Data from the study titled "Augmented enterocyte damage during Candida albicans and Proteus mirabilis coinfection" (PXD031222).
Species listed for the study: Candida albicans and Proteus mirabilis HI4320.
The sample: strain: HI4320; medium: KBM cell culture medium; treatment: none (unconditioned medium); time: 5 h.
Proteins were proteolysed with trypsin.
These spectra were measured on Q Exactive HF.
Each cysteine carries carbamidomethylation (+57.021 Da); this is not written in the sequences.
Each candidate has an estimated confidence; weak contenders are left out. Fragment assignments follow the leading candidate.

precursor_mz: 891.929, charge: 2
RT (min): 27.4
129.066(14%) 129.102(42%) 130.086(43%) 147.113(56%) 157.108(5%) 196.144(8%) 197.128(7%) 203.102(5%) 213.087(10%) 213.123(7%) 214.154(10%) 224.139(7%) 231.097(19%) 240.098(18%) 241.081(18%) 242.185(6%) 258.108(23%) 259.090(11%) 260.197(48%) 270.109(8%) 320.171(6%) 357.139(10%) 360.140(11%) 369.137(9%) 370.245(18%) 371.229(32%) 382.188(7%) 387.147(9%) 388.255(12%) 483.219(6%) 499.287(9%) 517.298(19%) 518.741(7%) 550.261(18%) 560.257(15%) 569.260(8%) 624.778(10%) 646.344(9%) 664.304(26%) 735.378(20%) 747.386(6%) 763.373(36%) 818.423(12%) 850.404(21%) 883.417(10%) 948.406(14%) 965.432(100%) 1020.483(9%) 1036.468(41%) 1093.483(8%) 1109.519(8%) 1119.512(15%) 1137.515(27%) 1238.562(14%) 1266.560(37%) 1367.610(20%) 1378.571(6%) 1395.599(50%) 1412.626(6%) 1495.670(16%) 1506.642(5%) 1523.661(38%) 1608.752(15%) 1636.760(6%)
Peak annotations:
- 147.113: y1 +K
- 260.197: y2 +I
- 388.255: y3 +Q
- 517.298: y4 +E
- 646.344: y5 +E
- 747.386: y6 +T
- 818.423: y7 +A
- 1020.483: y9 +SD
- 320.171: b2 +RY
- 550.261: b4 +TE
- 664.304: b5 +N
- 763.373: b6 +V
- 850.404: b7 +S
- 965.432: b8 +D
- 483.219: b8²⁺
- 1036.468: b9 +A
- 518.741: b9²⁺
- 1137.515: b10 +T
- 569.260: b10²⁺
- 1266.560: b11 +E
- 1395.599: b12 +E
- 1523.661: b13 +Q
- 129.102: y1-H2O
- 130.086: y1-NH3
- 242.185: y2-H2O
- 370.245: y3-H2O
- 371.229: y3-NH3
- 499.287: y4-H2O
- 948.406: b8-NH3
- 1119.512: b10-H2O
- 560.257: b10-H2O²⁺
- 624.778: b11-H2O²⁺
- 1378.571: b12-NH3
- 1506.642: b13-NH3
- 735.378: a6
- 1109.519: a10
- 1238.562: a11
- 1367.610: a12
- 1495.670: a13
- 883.417: p-NH3²⁺
- 203.102: internal TE-CO
- 213.087: internal TE-H2O
- 231.097: internal TE
- 240.098: internal EQ-H2O
- 241.081: internal EE-H2O
- 258.108: internal EQ
- 259.090: internal EE
- 360.140: internal TEE
- 369.137: internal EEQ-H2O
- 387.147: internal EEQ
Putative peptide: RYTENVSDATEEQIK (0.99)
Mods: none | Formula: C74H119N21O30 | Explained intensity: 90% | Bonds covered: 12 of 14 | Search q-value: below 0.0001 | Organism: Proteus mirabilis | Observed mass: 1781.843 Da